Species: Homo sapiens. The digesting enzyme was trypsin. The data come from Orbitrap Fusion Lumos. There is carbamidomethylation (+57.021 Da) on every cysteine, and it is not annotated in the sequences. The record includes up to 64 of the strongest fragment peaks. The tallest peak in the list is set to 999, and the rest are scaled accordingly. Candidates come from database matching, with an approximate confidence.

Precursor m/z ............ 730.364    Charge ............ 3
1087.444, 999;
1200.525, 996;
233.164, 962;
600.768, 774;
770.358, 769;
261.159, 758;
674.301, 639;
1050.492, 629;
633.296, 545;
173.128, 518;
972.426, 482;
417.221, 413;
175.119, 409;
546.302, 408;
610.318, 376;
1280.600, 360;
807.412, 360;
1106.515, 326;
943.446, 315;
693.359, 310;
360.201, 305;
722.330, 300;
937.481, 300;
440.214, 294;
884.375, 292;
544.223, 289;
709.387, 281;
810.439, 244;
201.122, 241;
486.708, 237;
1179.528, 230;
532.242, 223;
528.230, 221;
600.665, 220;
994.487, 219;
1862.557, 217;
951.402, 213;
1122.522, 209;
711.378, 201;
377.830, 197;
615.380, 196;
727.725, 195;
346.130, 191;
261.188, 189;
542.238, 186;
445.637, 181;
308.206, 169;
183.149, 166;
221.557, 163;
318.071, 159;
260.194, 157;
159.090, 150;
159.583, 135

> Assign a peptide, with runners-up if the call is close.
  SLPGGLDAVVTEGGENFSVGQR (99%)

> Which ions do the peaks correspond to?
y10+ 1050.492
a2+ 173.128
y1+ 175.119
y5+ 546.302
y12+ 1280.600
y7+ 807.412
y6+ 693.359
y3+ 360.201
int PGGLD 440.214
b9+ 810.439
b2+ 201.122
y11+ 1179.528
b8+ 711.378

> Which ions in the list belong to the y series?
y1, y3, y5, y6, y7, y10, y11 and y12.

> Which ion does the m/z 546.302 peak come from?
m/z: 546.302 | Ion: y5+ | Description: the last 5 residues (SVGQR), charge 1+